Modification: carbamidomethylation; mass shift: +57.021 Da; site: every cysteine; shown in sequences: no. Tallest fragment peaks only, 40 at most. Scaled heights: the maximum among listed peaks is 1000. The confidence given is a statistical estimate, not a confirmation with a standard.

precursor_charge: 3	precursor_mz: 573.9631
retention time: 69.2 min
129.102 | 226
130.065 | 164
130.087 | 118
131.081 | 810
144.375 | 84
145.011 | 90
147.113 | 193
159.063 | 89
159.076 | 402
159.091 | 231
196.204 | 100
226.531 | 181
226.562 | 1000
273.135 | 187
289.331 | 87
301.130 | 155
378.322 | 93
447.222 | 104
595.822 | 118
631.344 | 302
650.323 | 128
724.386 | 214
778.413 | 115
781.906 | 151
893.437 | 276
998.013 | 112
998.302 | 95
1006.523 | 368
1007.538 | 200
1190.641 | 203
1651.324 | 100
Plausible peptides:
- SANWAAILDKETCIK 99%
Modified residues: only the fixed ones
Formula: C75H122N20O24S
Calculated mass: 1718.8662 Da
Mass error: +0.8 ppm
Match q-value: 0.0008
Precursor neutral mass: 1718.867 Da
Specificity: one end was not made by the enzyme
Order taken from the database: S1-A2, A6-I7, E11-I14
Fragment ions:
129.102 | 226 y1-H2O
130.065 | 164 unknown
130.087 | 118 y1-NH3
131.081 | 810 a2
144.375 | 84 unknown
145.011 | 90 unknown
147.113 | 193 y1
159.063 | 89 unknown
159.076 | 402 b2
159.091 | 231 immonium W
196.204 | 100 unknown
226.531 | 181 unknown
226.562 | 1000 unknown
273.135 | 187 int NW-CO
289.331 | 87 unknown
301.130 | 155 int NW
378.322 | 93 unknown
447.222 | 104 y7++
595.822 | 118 y10++
631.344 | 302 y11++
650.323 | 128 y5
724.386 | 214 y12++
778.413 | 115 y6
781.906 | 151 unknown
893.437 | 276 y7
998.013 | 112 unknown
998.302 | 95 unknown
1006.523 | 368 y8
1007.538 | 200 unknown
1190.641 | 203 y10
1651.324 | 100 unknown

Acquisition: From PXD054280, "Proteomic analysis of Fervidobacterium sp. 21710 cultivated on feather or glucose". Enzymatic digestion was performed using trypsin. These spectra were measured on Orbitrap Exploris 480.